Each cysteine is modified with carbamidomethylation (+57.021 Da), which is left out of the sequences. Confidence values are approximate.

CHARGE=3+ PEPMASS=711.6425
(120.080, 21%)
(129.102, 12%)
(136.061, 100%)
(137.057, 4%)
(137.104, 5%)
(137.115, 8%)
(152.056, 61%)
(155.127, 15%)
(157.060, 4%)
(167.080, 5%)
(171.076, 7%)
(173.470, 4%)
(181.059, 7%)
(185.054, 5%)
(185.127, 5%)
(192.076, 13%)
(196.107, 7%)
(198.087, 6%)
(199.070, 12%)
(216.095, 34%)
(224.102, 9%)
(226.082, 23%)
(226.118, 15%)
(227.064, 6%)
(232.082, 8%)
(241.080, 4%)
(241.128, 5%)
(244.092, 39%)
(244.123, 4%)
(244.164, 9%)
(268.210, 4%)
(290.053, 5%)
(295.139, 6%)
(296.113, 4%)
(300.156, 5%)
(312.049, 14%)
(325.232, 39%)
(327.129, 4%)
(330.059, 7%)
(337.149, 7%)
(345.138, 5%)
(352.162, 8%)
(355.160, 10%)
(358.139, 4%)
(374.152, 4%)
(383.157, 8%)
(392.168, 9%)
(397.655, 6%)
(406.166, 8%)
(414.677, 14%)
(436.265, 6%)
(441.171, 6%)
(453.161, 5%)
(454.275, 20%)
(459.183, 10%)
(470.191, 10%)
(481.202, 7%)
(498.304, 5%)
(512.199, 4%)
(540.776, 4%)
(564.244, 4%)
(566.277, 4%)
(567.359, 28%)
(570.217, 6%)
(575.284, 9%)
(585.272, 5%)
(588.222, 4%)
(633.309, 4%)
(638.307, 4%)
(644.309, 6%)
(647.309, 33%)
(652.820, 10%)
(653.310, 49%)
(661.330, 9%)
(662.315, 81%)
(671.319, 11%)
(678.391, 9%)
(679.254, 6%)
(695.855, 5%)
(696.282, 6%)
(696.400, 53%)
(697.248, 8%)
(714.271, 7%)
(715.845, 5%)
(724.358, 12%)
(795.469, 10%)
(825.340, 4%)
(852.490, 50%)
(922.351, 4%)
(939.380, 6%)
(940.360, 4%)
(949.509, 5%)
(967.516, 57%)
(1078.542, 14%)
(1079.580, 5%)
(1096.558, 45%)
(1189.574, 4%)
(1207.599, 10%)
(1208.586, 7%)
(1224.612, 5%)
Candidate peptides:
#1 NENTEGS[Phospho]PQEDGVELEGLK[Label:13C(6)15N(2)] [99%]
Elemental formula: C77[13C]6H134N21[15N]2O40P
Mass error: +0.9 ppm
Intensity explained: 47%
Backbone bonds with an ion: 15 of 18
From protein: DNA topoisomerase 2-alpha (TOP2A, P11388)
Organism: Homo sapiens
Order not fixed by the main ion series: N1-E2, G6-P8
Peaks accounted for:
967.516,y(9)
696.400,y(6)
852.490,y(8)
1096.558,y(10)
244.092,b(2)
325.232,y(3)
216.095,a(2)
567.359,y(5)
226.082,b(2)-H2O
454.275,y(4)
155.127,y(1)
226.118,int PQ
1078.542,y(10)-H2O
724.358,y(14)-H3PO4^2
795.469,y(7)
459.183,b(4)
1207.599,y(11)-NH3
470.191,int PQED
652.820,y(12)-NH3^2
355.160,int PQE
678.391,y(6)-H2O
137.115,y(1)-H2O
1208.586,y(11)-NH3 M+1
714.271,b(7)-H3PO4
337.149,int PQE-H2O
441.171,b(4)-H2O
227.064,b(2)-NH3
570.217,b(5)-H2O
436.265,y(4)-H2O
939.380,b(9)-H3PO4
695.855,y(13)-H3PO4^2
345.138,int ENT
949.509,y(9)-H2O
1224.612,y(11)
300.156,int LEG
588.222,b(5)
327.129,int ENT-H2O
358.139,b(3)
268.210,y(2)

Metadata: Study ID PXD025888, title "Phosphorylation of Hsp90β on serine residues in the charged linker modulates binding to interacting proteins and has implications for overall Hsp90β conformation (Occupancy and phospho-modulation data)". Sampled organism(s): Homo sapiens. Instrument = Orbitrap Fusion.